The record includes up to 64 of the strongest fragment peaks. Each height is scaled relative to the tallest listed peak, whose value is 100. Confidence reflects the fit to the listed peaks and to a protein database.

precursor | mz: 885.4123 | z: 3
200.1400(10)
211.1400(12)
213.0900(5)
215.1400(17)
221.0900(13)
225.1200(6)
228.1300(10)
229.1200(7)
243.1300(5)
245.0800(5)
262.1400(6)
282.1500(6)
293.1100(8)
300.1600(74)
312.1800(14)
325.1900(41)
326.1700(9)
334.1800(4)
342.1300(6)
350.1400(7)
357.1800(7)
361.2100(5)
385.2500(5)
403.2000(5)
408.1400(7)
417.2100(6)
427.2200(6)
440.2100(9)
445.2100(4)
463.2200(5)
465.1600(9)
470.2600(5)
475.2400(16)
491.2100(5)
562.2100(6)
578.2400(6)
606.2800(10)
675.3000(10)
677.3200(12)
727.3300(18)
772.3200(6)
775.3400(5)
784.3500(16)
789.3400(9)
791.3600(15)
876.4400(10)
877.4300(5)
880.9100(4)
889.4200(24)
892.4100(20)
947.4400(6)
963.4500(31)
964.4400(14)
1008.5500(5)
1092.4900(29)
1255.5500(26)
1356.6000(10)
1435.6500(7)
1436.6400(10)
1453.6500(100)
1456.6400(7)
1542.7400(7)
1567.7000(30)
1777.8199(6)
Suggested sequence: AVEIGYEDPINPTYEATNAMYHR, 0.99
PTMs: none | Elemental formula: C117H172N30O39S | Precursor error: +1.2 ppm | Share of listed intensity explained: 66% | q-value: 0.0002 | Protein match: Proline dehydrogenase (Prodh, F1MAR6) | Species: Rattus norvegicus | Measured neutral mass: 2653.215 Da | Residues the ladder does not order: A1-E3, I4-G5, Y6-D8, P9-I10, H22-R23
Explained peaks: 1453.6500: y12+; 300.1600: b3+; 963.4500: y8+; 1567.7000: y13+; 1092.4900: y9+; 1255.5500: y10+; 889.4200: y15++; 892.4100: y7+; 727.3300: y12++; 475.2400: y3+; 784.3500: y13++; 791.3600: y6+; 312.1800: y2+; 221.0900: internal-GY; 677.3200: y5+; 1436.6400: y12-NH3+; 606.2800: y4+; 1356.6000: y11+; 465.1600: internal-GYED; 326.1700: internal-DPI; 408.1400: internal-YED; 229.1200: internal-VE; 1435.6500: y12-H2O+; 1777.8199: y15+; 342.1300: internal-EDP; 775.3400: y13-H2O++; 491.2100: internal-PTYE; 470.2600: b5+; 463.2200: internal-EIGY; 880.9100: y15-NH3++

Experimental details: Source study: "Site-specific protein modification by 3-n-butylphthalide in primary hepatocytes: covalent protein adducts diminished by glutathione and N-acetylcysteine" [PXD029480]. Species of origin: Rattus norvegicus. Digestion protease: trypsin. Note that the instrument was Q Exactive HF-X.